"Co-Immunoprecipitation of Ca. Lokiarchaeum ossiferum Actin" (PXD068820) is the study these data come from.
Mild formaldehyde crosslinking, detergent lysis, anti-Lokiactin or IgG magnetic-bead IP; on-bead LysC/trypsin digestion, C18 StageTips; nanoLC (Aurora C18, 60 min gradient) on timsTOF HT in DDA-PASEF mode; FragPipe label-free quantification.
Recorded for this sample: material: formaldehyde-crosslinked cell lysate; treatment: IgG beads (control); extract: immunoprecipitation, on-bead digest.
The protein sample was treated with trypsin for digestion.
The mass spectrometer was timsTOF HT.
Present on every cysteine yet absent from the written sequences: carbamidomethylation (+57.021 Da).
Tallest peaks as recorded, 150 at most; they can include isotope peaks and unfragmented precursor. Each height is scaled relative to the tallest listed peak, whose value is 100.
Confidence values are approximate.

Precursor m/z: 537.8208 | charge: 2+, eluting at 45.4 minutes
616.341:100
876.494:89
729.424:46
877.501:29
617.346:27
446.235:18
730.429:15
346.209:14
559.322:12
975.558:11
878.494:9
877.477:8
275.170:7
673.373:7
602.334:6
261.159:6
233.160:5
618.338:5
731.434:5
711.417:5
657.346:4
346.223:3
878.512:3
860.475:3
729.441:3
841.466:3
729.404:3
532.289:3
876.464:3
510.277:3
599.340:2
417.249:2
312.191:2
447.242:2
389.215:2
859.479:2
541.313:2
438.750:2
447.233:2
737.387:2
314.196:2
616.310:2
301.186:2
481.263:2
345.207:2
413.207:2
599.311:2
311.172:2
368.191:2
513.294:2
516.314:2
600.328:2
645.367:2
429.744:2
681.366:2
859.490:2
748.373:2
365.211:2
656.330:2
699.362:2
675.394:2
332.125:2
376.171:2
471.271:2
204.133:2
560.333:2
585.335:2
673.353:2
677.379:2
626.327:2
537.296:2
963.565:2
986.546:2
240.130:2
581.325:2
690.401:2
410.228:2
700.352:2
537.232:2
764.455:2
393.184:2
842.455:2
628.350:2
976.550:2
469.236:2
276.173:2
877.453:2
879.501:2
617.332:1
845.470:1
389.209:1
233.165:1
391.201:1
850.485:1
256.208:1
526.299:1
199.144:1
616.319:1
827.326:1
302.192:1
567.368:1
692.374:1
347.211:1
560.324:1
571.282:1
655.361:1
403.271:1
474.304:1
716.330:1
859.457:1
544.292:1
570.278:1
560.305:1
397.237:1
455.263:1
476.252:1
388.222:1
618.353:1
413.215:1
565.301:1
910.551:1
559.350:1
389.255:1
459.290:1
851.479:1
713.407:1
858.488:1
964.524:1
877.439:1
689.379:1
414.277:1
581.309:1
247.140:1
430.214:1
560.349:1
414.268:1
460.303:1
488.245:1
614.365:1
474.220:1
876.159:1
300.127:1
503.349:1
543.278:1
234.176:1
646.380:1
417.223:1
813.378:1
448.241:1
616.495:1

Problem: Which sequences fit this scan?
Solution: VVFLGLGNAGK (very strong, 99%)

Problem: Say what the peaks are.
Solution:
mz,ion
199.144,b2
204.133,y2
233.165,internal FL-CO
261.159,internal FL
275.170,y3
276.173,y3 iso1
300.127,internal GNAG
346.209,b3
347.211,b3 iso1
365.211,y8^2+
389.215,y4
417.249,internal VFLG
438.750,y9^2+
446.235,y5
447.242,y5 iso1
448.241,y5 iso2
459.290,b4
516.314,b5
559.322,y6
560.324,y6 iso1
599.311,y7-NH3
616.341,y7
617.346,y7 iso1
618.353,y7 iso2
729.424,y8
730.429,y8 iso1
731.434,y8 iso2
859.457,y9-NH3
876.494,y9
975.558,y10